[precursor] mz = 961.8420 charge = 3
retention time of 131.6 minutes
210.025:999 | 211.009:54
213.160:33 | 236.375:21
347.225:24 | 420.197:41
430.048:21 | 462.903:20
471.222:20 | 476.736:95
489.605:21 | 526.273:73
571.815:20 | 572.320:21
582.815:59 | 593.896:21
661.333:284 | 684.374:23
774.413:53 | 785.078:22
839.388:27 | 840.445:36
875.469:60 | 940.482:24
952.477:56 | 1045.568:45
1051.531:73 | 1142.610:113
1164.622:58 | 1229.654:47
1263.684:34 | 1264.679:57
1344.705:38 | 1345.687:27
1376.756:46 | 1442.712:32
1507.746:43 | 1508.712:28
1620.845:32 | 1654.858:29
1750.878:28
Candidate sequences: {"LVPVC[Carbamidomethyl]RDPNIVLYDSPGLTLPGC[Carbamidomethyl]LSK": "99%"}
Elemental formula: C128H211N33O38S2
Calculated monoisotopic mass: 2882.5034 Da
Error: +0.3 ppm
Backbone bonds with an ion: 14 of 25
Order not fixed by the main ion series: L1-V2, P3-D7, P8-N9, G17-L18, P21-C23, L24-K26
Peak annotations:
- y3, 347.225
- y6, 661.333
- y7, 774.413
- y8, 875.469
- y10, 1045.568
- y11, 1142.610
- y11^2+, 571.815
- y12, 1229.654
- y13, 1344.705
- y14, 1507.746
- y15, 1620.845
- b2, 213.160
- b7, 840.445
- b9, 1051.531
- b9^2+, 526.273
- b10, 1164.622
- b10^2+, 582.815
- b11, 1263.684
- b12, 1376.756
- b14, 1654.858
- y11^2+ 13C, 572.320

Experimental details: Species listed for the study: Leishmania tarentolae and Trypanosoma cruzi cruzi. Digestion: trypsin. MS used: Q Exactive.